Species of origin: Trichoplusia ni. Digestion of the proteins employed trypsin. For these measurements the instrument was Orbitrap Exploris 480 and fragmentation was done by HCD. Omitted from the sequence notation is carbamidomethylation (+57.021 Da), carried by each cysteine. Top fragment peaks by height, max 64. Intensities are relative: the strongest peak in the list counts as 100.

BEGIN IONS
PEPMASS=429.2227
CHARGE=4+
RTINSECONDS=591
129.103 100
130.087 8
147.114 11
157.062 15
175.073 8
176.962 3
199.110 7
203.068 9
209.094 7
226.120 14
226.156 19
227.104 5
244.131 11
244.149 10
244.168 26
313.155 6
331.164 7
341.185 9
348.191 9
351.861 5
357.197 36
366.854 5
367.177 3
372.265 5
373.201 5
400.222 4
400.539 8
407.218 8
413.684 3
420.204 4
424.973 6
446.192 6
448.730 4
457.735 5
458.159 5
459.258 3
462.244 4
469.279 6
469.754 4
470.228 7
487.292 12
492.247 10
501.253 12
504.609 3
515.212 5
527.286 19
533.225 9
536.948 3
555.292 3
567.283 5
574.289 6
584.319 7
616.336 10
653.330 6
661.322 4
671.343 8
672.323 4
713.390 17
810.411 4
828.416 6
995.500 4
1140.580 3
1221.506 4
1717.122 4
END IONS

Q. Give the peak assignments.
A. 147.114 [y1], 244.168 [y2], 372.265 [y3], 487.292 [y4], 244.149 [y4++], 616.336 [y5], 713.390 [y6], 357.197 [y6++], 828.416 [y7], 527.286 [y9++], 351.861 [y9+++], 504.609 [y13+++], 203.068 [b2], 331.164 [b3], 533.225 [b5], 661.322 [b6], 501.253 [b9++], 366.854 [b10+++], 129.103 [y1-H2O], 130.087 [y1-NH3], 226.156 [y2-H2O], 469.279 [y4-H2O], 348.191 [y6-H2O++], 810.411 [y7-H2O], 469.754 [y8-H2O++], 313.155 [b3-H2O], 515.212 [b5-H2O], 492.247 [b9-H2O++], 175.073 [a2], 424.973 [p-NH3++++], 199.110 [PE-CO internal], 209.094 [PE-H2O internal], 227.104 [PE internal], 244.131 [DK internal], 341.185 [DKP internal], 446.192 [DKSD internal], 459.258 [KSDK internal], 470.228 [KDPE internal], 567.283 [PKDPE internal]

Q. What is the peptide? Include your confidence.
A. SDKSDKPKDPEDKPK
ID confidence: near certain
Alternatives: -